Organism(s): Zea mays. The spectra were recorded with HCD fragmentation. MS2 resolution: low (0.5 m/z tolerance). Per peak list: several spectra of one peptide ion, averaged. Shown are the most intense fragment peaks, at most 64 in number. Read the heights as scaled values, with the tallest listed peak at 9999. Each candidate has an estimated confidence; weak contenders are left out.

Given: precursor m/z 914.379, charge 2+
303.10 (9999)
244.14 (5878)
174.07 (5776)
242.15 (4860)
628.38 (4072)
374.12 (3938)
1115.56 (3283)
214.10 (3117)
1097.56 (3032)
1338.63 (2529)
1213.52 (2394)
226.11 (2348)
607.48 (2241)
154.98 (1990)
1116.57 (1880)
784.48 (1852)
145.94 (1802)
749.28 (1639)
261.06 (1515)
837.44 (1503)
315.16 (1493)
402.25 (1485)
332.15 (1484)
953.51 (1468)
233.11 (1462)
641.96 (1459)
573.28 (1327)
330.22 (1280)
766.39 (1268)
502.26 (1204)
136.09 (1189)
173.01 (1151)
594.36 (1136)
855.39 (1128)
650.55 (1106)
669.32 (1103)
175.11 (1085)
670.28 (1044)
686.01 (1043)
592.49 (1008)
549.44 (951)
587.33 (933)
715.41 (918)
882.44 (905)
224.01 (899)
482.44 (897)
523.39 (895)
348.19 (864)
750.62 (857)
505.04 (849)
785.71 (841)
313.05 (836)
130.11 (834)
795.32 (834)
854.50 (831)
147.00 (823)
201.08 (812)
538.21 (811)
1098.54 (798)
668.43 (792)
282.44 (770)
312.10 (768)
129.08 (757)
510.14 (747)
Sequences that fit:
#1 [+42.0106]-MEAPGSPYASS[+79.9663]PESAPK (more likely than not)
#2 [+42.0106]-MEAPGSPYAS[+79.9663]SPESAPK (less likely)
Localization is not certain.
Peak identities (best match): 129.08 -> y1-H2O, 130.11 -> y1-NH3, 136.09 -> imm. Y, 174.07 -> b1, 226.11 -> y2-H2O, 244.14 -> y2, 303.10 -> b2, 315.16 -> y3, 374.12 -> b3, 402.25 -> y4, 510.14 -> b5-H2O, 587.33 -> a6, 607.48 -> y11 2+, 628.38 -> y6, 784.48 -> y8-H3PO4, 795.32 -> y7, 855.39 -> y9-H3PO4, 882.44 -> y8, 953.51 -> y9, 1115.56 -> y11-H3PO4, 1213.52 -> y11